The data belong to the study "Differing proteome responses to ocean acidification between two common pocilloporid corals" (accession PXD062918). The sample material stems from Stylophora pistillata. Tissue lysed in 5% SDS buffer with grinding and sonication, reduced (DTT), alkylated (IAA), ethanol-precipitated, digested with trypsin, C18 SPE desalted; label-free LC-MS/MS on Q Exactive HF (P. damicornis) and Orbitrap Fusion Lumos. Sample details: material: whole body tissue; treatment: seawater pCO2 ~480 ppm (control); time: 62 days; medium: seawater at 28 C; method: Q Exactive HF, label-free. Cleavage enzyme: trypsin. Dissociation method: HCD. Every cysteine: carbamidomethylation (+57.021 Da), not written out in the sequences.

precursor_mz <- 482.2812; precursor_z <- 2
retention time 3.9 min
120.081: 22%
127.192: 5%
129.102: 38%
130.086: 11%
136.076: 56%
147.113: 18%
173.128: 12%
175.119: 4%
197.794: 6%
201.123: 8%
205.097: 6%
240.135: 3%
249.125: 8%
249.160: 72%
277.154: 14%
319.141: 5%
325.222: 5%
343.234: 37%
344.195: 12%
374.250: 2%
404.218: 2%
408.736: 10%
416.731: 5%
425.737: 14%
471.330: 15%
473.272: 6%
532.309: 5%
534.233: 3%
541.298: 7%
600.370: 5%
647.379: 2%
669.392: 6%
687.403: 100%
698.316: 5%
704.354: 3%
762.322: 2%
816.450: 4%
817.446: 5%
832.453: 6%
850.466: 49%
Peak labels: 147.113 y1 | 343.234 y3 | 471.330 y4 | 600.370 y5 | 687.403 y6 | 850.466 y7 | 425.737 y7++ | 277.154 b2 | 817.446 b7 | 129.102 y1-H2O | 130.086 y1-NH3 | 325.222 y3-H2O | 669.392 y6-H2O | 832.453 y7-H2O | 416.731 y7-H2O++ | 249.160 a2 | 473.272 precursor-H2O++ | 136.076 Y immonium
Ranked matches: {"IYSEKPVK": "99%"}
Mods: none
Molecular formula: C45H74N10O13
Calculated mass: 962.5437 Da
Error: +4.3 ppm
Share of listed intensity explained: 77%
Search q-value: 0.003
Protein match: Calpain-9 (Capn9, A0A2B4RM86)
Location: 487-494
Taxon: Stylophora pistillata
Neutral mass: 962.548 Da